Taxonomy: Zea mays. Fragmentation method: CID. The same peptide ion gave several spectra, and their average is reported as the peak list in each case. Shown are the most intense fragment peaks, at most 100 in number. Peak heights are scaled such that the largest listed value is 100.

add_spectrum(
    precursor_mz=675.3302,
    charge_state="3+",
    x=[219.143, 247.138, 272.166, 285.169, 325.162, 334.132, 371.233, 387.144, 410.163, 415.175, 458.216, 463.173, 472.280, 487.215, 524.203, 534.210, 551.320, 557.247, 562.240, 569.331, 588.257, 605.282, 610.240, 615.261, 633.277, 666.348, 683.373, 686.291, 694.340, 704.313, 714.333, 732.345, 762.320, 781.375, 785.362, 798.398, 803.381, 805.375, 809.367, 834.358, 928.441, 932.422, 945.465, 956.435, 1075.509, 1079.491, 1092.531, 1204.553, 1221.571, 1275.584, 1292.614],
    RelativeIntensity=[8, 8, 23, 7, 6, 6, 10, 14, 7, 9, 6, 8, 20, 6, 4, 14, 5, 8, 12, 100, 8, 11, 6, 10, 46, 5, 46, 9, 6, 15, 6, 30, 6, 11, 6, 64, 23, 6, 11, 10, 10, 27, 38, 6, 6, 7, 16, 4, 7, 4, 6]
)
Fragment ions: a_2 219.143, b_2 247.138, y_2 272.166, y_5++ 285.169, int FAD 334.132, y_3 371.233, int ADEA 387.144, int FFD 410.163, int DEAV 415.175, int FADE 463.173, y_4 472.280, int FFDN 524.203, y_5-H2O 551.320, b_5 562.240, y_5 569.331, a_6 605.282, b_6-H2O 615.261, b_6 633.277, y_6-NH3 666.348, y_6 683.373, b_7-H2O 714.333, b_7 732.345, y_7-NH3 781.375, b_8-H2O 785.362, y_7 798.398, b_8 803.381, y_8-NH3 928.441, b_9 932.422, y_8 945.465, y_9-NH3 1075.509, b_10 1079.491, y_9 1092.531, y_10-NH3 1204.553, y_10 1221.571, y_11-NH3 1275.584, y_11 1292.614
Best candidate: VFADEAVAEFFDNPTVPR
Confidence in the match: 99%
Alternatives: none
Elemental formula: C93H134N22O29
Monoisotopic mass: 2022.9687 Da
Explained intensity: 84%
Bond coverage: 13 of 17
Order taken from the database: V1-F2, A3-E5, P17-R18